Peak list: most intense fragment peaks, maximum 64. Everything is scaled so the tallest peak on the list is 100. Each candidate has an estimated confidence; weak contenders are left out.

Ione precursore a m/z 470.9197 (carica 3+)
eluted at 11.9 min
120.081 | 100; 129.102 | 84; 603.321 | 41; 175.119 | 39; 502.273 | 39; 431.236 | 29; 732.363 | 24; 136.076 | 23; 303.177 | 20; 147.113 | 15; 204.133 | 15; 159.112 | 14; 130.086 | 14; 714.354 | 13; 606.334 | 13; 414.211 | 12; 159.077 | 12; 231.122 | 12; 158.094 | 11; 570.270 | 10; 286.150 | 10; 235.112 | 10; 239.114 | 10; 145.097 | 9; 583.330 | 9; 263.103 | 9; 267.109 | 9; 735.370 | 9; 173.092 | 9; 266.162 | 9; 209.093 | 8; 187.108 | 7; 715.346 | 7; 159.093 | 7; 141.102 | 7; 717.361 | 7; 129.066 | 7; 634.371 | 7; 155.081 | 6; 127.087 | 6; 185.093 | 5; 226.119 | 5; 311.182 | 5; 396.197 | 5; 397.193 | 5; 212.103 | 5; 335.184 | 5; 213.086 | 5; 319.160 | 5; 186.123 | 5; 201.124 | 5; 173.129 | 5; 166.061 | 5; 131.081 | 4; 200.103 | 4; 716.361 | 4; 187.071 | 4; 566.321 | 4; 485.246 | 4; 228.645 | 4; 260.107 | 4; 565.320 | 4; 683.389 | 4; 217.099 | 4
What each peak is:
175.119 y(1) +R
303.177 y(2) +Q
431.236 y(3) +Q
502.273 y(4) +A
603.321 y(5) +T
732.363 y(6) +E
266.162 b(2) +KH
158.094 y(1)-NH3
286.150 y(2)-NH3
414.211 y(3)-NH3
485.246 y(4)-NH3
714.354 y(6)-H2O
Best hit: KHNLSVETAQQR
Confidence: 99%
Modifications: none
Precursor mass error: -0.2 ppm
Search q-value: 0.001
Order taken from the database: K1-H2, N3-V6

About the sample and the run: The peptides come from proteins digested with trypsin. Spectra were acquired by HCD fragmentation; the instrument was Q Exactive HF.